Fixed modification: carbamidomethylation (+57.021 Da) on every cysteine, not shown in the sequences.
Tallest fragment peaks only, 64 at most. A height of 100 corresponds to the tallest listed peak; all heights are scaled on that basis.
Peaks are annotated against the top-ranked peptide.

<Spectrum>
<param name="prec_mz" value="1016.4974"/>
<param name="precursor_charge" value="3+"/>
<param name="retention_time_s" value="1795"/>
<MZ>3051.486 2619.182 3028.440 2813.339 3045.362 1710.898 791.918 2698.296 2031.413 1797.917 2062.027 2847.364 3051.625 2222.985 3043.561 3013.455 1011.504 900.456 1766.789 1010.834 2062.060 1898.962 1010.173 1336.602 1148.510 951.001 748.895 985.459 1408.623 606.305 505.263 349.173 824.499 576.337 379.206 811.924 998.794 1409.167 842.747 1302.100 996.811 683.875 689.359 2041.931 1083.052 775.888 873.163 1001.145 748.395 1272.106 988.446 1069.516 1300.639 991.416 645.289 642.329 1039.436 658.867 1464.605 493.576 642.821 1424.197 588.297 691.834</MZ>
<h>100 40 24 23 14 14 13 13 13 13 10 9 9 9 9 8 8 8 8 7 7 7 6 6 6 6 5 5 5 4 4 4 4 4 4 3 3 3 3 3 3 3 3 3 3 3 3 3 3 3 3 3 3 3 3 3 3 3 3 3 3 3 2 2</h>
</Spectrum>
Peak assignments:
mz,ion
349.173,y3+
505.263,y5+
576.337,b11++
588.297,y6-H2O+
606.305,y6+
689.359,b13-NH3++
748.395,b14++
748.895,b14++ isotope
791.918,b15++
811.924,b16-NH3++
824.499,b8+
985.459,y9+
1010.173,precursor-H2O+++
1148.510,y10+
1336.602,y12+
1710.898,b17+
1766.789,y17+
1797.917,b18+
1898.962,b19+
2062.027,b20+
2222.985,y21+
2619.182,y25+
2698.296,b26+
2813.339,b27+
Best hit: VTVKPNGKPVMENTSGASTYTDYTGVN[Deamidated]SK at M+1
Confidence: 0.90
Competing matches: n/a
Modifications: deamidation on N27
Elemental formula: C130H208N34O48S
Calculated monoisotopic mass: 3045.4601 Da
Precursor neutral mass: 3046.470 Da (M+1 peak)

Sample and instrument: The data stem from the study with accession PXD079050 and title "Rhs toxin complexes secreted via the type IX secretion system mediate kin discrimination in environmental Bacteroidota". Species: Chryseobacterium nematophagum. Sample conditions: material: culture supernatant (secreted proteins); genotype: wild type; time: overnight culture; extract: TCA precipitation. Peptides were generated by digestion with trypsin. The peptides were measured on timsTOF HT.